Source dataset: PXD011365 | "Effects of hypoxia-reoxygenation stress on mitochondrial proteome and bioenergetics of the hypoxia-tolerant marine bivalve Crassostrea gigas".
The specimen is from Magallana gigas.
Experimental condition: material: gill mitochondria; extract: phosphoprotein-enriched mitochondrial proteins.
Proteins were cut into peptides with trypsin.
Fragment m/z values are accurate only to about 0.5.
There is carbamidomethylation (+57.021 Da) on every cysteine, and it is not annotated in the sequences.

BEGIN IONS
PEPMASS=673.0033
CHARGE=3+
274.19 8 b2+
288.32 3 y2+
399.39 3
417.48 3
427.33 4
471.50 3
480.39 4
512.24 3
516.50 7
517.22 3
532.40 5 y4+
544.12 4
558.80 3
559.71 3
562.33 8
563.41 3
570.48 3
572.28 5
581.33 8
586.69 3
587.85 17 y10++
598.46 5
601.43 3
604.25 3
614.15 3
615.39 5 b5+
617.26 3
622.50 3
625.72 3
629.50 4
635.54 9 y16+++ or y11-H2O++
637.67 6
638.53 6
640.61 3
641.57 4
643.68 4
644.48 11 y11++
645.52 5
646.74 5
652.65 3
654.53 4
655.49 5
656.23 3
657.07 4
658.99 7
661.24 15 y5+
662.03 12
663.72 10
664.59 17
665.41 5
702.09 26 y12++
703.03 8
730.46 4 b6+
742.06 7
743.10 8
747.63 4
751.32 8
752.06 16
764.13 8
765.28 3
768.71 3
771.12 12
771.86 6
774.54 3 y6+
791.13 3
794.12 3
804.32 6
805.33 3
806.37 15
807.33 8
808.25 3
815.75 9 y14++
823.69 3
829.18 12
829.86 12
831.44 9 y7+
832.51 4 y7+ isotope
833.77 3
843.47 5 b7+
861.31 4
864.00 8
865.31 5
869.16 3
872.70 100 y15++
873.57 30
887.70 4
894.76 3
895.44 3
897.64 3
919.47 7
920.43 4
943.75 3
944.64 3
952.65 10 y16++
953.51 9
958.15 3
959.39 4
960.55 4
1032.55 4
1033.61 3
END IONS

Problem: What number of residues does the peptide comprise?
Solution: Its length is 17 residues.

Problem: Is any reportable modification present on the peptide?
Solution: No.

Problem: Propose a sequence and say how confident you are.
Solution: LCNQVDISKQGLEDEIR
Confidence: firm, 99%

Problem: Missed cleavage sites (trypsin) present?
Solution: 1 skipped, after K9.